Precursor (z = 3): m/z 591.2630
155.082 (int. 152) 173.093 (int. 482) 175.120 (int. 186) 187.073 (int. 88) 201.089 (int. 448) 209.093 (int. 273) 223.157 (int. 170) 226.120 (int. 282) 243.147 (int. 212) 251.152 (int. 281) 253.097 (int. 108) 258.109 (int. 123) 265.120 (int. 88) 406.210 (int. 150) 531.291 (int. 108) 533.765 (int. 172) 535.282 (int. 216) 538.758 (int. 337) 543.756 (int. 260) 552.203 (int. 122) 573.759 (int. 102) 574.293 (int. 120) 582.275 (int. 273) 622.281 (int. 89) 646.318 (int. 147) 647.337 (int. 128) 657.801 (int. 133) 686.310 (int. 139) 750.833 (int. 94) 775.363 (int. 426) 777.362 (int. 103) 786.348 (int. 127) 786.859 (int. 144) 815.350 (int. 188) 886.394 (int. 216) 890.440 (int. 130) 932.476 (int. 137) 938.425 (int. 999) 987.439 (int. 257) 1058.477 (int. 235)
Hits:
1. AEAGEAGQATAEAEC(+71.04)HR | 70%
2. something else | 30%
Annotated peaks: 173.093 is a2+; 175.120 is y1+; 201.089 is b2+; 258.109 is int(EAG); 622.281 is y11++; 657.801 is y12++; 686.310 is y5+; 750.833 is y14++; 786.348 is y15++; 815.350 is y6+; 886.394 is b10+; 987.439 is y8+; 1058.477 is y9+

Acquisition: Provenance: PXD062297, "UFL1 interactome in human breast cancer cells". Material from Homo sapiens was analysed. Sample conditions: strain: MDA-MB-231; material: cells; genotype: stable expression of Flag-UFL1; treatment: MG132; anti-Flag pull-down of Flag-UFL1; time: 6 h MG132; extract: anti-Flag immunoprecipitate, in-gel tryptic digest. The peptides result from digestion with trypsin. Mass spectrometer: Q Exactive. Fragmentation method: HCD.